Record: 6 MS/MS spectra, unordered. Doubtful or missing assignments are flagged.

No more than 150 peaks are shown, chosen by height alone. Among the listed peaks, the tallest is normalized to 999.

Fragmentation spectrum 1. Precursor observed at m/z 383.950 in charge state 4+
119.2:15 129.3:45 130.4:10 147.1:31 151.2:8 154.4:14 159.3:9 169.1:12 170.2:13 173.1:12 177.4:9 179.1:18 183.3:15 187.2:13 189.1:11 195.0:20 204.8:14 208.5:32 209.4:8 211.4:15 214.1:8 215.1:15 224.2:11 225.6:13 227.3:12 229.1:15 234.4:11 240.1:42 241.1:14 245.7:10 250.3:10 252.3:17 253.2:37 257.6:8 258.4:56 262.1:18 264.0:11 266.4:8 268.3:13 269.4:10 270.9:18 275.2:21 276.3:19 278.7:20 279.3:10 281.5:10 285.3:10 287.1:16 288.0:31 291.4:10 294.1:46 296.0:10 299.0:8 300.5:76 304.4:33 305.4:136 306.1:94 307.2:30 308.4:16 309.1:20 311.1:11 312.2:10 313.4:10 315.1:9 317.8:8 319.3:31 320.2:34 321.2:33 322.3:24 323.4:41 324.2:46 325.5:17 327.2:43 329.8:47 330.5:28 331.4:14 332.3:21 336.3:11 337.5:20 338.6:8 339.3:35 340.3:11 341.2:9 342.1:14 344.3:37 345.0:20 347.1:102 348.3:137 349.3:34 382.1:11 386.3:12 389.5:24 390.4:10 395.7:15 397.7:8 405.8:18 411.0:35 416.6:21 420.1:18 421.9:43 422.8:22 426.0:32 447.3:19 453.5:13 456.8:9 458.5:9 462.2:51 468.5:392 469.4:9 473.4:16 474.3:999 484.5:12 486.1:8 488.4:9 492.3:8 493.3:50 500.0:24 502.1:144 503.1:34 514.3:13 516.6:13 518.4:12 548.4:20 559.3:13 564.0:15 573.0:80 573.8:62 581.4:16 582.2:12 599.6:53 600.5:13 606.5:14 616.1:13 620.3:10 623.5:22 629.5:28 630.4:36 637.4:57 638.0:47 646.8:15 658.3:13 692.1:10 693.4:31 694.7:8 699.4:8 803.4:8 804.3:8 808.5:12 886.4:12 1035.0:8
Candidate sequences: no reliable match
Precursor neutral mass: 1531.771 Da

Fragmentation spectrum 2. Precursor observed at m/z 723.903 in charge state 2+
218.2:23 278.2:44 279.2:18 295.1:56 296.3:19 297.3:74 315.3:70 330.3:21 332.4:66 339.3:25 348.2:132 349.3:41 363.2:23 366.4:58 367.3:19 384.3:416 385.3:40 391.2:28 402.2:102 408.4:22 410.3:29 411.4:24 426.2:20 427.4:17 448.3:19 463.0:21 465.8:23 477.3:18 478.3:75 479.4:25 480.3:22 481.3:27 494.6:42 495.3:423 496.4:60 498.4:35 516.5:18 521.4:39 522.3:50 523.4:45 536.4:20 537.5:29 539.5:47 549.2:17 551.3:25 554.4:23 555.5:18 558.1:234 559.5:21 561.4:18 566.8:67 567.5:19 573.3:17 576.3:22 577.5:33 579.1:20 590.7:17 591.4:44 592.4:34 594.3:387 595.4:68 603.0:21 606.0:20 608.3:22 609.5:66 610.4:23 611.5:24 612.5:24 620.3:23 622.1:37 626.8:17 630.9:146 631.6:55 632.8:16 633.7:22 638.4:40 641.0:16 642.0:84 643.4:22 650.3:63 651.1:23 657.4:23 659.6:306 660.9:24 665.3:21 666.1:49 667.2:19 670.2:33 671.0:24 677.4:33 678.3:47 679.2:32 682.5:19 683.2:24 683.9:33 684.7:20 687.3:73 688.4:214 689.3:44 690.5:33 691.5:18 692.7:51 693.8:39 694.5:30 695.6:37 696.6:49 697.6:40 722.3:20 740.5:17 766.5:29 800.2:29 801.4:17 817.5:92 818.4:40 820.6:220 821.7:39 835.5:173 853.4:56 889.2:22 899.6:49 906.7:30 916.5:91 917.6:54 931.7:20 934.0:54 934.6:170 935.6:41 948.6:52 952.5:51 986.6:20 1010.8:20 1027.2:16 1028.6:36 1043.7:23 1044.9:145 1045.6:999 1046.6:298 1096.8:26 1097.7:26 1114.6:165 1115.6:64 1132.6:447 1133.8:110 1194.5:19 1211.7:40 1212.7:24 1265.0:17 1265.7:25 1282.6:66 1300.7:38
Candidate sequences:
#1 Q(deam)GKSPQLLVYNAK	98%
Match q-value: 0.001; Precursor neutral mass: 1445.791 Da; Residues the ladder does not order: Y10-N11, A12-K13
Annotation:
mz,ion
218.2,y2 +AK
495.3,y4 +YN
594.3,y5 +V
820.6,y7 +LL
948.6,y8 +Q
1045.6,y9 +P
1132.6,y10 +S
630.9,y11^2 +K
659.6,y12^2 +G
402.2,b4
952.5,b9
1114.6,y10-18
384.3,b4-18
481.3,b5-18
835.5,b8-18
934.6,b9-18
1097.7,b10-18
1211.7,b11-18
642.0,b12-18^2
558.1,y10-18^2 or b10^2
496.4,y4 13C
595.4,y5 13C
821.7,y7 13C
1046.6,y9 13C

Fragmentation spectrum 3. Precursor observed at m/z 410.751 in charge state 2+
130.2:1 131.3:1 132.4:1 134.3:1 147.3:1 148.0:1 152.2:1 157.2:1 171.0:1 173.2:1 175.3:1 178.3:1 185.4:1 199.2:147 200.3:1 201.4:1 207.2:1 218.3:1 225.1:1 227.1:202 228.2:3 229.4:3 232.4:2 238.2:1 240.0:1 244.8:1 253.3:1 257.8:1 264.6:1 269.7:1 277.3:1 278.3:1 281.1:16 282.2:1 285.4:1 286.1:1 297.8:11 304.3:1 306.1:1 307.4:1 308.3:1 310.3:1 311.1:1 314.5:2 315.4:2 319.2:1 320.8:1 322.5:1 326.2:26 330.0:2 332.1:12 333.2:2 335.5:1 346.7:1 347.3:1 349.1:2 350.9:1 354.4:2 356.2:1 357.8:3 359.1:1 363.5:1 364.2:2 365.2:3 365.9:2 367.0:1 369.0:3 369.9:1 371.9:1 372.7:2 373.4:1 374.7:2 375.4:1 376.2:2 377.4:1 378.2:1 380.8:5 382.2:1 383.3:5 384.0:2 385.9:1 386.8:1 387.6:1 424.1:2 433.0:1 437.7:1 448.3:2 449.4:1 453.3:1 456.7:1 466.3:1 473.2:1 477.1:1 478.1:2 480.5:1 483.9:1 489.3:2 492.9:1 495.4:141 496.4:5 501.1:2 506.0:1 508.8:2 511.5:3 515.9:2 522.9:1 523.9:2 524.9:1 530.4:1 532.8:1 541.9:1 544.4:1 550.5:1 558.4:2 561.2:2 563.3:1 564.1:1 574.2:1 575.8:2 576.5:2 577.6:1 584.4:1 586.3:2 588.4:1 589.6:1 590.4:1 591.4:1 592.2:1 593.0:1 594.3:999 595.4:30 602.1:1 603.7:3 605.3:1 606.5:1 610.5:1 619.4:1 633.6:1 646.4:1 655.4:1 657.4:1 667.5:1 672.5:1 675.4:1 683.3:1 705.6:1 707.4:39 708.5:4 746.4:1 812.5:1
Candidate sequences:
#1 LLVYNAK	99%
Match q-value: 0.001; Precursor neutral mass: 819.487 Da; Cleavage: one end was not made by the enzyme; Residues the ladder does not order: Y4-K7
Annotation:
mz,ion
495.4,y4
594.3,y5 +V
707.4,y6 +L
227.1,b2 +LL
326.2,b3 +V
199.2,a2
496.4,y4 13C
595.4,y5 13C
708.5,y6 13C

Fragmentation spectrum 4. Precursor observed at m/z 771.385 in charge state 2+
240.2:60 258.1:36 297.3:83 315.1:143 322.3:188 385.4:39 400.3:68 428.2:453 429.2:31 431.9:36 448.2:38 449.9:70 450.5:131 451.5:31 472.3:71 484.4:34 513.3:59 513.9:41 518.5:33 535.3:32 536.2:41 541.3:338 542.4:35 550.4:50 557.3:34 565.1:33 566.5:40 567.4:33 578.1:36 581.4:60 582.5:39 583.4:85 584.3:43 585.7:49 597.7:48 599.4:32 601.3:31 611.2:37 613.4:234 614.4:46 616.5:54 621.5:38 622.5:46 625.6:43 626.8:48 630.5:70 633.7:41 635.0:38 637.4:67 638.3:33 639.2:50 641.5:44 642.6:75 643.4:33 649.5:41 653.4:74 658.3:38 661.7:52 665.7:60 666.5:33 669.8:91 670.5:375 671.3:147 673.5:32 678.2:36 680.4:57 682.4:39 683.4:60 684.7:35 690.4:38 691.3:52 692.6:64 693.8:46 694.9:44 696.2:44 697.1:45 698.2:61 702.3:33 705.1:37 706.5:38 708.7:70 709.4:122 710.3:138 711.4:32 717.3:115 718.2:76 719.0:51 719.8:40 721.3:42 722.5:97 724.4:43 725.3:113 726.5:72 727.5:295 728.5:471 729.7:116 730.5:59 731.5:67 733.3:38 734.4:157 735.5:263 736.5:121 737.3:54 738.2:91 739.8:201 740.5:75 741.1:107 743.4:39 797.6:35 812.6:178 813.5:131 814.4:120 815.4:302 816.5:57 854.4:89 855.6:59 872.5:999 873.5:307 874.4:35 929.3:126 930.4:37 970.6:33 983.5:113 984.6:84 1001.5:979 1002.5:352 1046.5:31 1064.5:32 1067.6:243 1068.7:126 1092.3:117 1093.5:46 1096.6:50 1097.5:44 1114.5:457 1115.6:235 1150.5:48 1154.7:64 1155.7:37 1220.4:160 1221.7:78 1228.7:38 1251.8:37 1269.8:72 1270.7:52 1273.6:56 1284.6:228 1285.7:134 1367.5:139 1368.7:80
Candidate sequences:
#1 (cam)-VTGLIEGSDYQFR	90%
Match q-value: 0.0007; Species: Mus musculus; Precursor neutral mass: 1540.755 Da; Residues the ladder does not order: V1-T2, F12-R13
Annotation:
mz,ion
322.3,y2 +FR
450.5,y3 +Q
613.4,y4 +Y
728.5,y5 +D
815.4,y6 +S
872.5,y7 +G
1001.5,y8 +E
1114.5,y9 +I
1284.6,y11 +GL
258.1,b2 +(cam)-VT
315.1,b3 +G
428.2,b4 +L
541.3,b5 +I
670.5,b6 +E
727.5,b7 +G
929.3,b9 +SD
1092.3,b10 +Y
1220.4,b11 +Q
710.3,y5-18
854.4,y7-18
983.5,y8-18
1096.6,y9-18
240.2,b2-18
297.3,b3-18
709.4,b7-18
429.2,b4 13C
451.5,y3 13C
542.4,b5 13C
671.3,b6 13C
729.7,y5 13C
816.5,y6 13C
855.6,y7-18 13C
873.5,y7 13C
930.4,b9 13C
984.6,y8-18 13C
1002.5,y8 13C
1093.5,b10 13C
1115.6,y9 13C
1285.7,y11 13C

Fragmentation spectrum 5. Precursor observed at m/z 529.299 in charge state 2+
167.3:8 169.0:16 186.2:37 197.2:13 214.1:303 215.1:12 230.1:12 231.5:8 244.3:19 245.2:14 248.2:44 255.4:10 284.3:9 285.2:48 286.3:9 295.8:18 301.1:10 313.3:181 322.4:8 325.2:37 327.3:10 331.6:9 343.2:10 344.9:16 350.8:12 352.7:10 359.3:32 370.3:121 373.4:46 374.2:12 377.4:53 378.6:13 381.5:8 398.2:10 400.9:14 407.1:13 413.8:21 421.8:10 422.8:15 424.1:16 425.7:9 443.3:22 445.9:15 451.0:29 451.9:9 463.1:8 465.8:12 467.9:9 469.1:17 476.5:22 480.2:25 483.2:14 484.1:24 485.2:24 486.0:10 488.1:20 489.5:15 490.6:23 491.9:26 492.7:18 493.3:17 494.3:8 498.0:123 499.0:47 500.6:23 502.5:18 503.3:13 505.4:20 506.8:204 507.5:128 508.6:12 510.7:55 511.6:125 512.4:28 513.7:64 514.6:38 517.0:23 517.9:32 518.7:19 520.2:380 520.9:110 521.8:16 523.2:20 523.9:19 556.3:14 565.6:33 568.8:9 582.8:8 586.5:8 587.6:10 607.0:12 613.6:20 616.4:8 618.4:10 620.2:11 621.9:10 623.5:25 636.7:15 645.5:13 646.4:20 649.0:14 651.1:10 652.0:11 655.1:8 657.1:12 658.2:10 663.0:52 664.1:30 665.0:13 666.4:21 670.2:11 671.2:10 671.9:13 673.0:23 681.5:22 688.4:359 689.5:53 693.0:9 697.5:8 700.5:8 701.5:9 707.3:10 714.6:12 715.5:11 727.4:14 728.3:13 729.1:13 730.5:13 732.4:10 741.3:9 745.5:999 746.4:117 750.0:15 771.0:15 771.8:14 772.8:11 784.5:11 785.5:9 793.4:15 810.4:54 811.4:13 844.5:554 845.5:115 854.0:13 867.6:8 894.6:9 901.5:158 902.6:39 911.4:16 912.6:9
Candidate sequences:
#1 (cam)-VGVGPTIETK	80%
#2 another sequence or form	20%
Precursor neutral mass: 1056.583 Da
Annotation:
mz,ion
248.2,y2 +TK
377.4,y3 +E
688.4,y6 +PTI
745.5,y7 +G
373.4,y7^2
844.5,y8 +V
901.5,y9 +G
214.1,b2 +(cam)-VG
313.3,b3 +V
370.3,b4 +G
681.5,b7 +PTI
810.4,b8 +E
186.2,a2
285.2,a3
520.2,precursor-18^2
378.6,y3 13C
689.5,y6 13C
746.4,y7 13C
811.4,b8 13C
845.5,y8 13C
902.6,y9 13C

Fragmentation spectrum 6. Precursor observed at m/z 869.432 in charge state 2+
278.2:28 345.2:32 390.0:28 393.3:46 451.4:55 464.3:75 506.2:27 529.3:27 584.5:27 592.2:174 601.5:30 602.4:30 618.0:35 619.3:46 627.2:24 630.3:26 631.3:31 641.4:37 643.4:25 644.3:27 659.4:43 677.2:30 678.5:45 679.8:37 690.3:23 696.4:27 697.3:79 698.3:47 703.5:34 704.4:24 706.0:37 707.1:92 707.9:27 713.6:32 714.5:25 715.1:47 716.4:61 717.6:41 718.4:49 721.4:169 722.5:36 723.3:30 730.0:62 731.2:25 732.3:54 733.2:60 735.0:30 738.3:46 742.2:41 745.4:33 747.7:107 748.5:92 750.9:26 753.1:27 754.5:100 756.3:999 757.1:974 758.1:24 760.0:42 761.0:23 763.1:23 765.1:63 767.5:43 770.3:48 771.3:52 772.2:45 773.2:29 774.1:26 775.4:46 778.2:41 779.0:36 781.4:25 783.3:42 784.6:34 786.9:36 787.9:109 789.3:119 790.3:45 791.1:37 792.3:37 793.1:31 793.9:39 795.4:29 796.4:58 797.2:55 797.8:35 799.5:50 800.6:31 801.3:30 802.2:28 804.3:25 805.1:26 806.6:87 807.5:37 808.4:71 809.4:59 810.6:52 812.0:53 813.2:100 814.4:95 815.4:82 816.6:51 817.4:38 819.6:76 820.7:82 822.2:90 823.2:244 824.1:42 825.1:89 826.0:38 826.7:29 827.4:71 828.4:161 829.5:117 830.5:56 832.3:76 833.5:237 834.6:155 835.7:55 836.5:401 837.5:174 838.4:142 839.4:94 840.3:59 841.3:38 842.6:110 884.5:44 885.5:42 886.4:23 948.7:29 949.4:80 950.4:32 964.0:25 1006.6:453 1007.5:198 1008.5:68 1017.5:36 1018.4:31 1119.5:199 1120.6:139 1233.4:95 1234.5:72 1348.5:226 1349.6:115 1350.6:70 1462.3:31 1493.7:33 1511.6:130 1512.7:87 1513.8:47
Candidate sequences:
#1 IIYNN(deam)LGIDEGAWMK	55%
#2 IIYN(deam)NLGIDEGAWMK	40%
Localization is not certain.
Species: Mus musculus; Precursor neutral mass: 1736.849 Da
Annotation, assuming the first:
mz,ion
278.2,y2 +MK
592.2,y5 +GAW
721.4,y6 +E
836.5,y7 +D
949.4,y8 +I
1006.6,y9 +G
1119.5,y10 +L
1348.5,y12 +NN(deam)
1511.6,y13 +Y
756.3,y13^2
619.3,b5
732.3,b6 +L
789.3,b7 +G
1017.5,b9 +ID
1493.7,y13-18
771.3,b7-18
722.5,y6 13C
790.3,b7 13C
837.5,y7 13C
950.4,y8 13C
1007.5,y9 13C
1120.6,y10 13C
1349.6,y12 13C
1512.7,y13 13C

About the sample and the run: This one is from Mus musculus. Ventricular lysates immunoprecipitated (anti-RyR2, IgG or beads only) on Protein G agarose, SDS-PAGE, lanes cut into 10 slices, in-gel digestion; nanoLC-MS/MS on LTQ Orbitrap Discovery; MaxQuant LFQ and Proteome Discoverer PSM counts. Sample conditions: material: heart ventricle lysate; treatment: anti-RyR2 antibody. Proteins were subjected to digestion with trypsin. Instrument used: LTQ Orbitrap Discovery. Fragmentation used: CID. The fragment scans are low resolution (about ±0.5 m/z).